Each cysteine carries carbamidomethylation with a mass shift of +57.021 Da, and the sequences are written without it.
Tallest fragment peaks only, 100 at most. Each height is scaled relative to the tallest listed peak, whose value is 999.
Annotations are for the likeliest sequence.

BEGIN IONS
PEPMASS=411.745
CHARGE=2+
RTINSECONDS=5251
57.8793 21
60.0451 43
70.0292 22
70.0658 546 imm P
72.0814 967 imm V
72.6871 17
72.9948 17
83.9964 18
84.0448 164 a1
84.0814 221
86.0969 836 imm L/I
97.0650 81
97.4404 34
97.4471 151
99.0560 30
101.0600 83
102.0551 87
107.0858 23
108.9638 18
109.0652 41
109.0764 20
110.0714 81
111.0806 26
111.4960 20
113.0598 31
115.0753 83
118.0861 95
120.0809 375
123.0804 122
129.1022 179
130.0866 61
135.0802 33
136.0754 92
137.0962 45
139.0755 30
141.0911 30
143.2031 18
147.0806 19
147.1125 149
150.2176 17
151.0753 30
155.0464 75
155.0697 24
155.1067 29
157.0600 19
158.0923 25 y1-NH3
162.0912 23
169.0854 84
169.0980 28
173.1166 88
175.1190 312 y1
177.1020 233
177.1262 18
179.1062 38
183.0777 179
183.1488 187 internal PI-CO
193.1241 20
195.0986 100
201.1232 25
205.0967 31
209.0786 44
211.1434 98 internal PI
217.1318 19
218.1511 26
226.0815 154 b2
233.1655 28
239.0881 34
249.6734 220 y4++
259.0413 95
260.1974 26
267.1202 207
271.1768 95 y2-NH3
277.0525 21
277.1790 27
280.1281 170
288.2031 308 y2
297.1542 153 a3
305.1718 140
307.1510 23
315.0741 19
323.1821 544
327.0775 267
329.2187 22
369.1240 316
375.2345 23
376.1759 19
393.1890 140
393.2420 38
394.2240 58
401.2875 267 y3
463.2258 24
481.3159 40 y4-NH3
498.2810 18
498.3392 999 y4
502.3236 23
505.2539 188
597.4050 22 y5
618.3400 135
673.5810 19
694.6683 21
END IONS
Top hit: [Gln->pyro-Glu]-QNVPIIR, 99%
Chemical formula: C37H63N11O10
Calculated mass: 821.4759 Da
Share of listed intensity explained: 46%
From protein: Vacuolar protein sorting-associated protein 53 homolog (Vps53, Q8CCB4)
Position in protein: 647-653
Species: Mus musculus

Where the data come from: organism=Mus musculus. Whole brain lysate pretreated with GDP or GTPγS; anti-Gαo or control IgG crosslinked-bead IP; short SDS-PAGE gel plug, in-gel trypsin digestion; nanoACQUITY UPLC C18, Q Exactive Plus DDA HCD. Sample details: material: whole brain lysate immunoprecipitate; treatment: control IgG IP; extract: gel plug in-gel tryptic digest. The proteins underwent trypsin digestion. Tandem mass spectra were obtained on Q Exactive Plus by means of HCD fragmentation.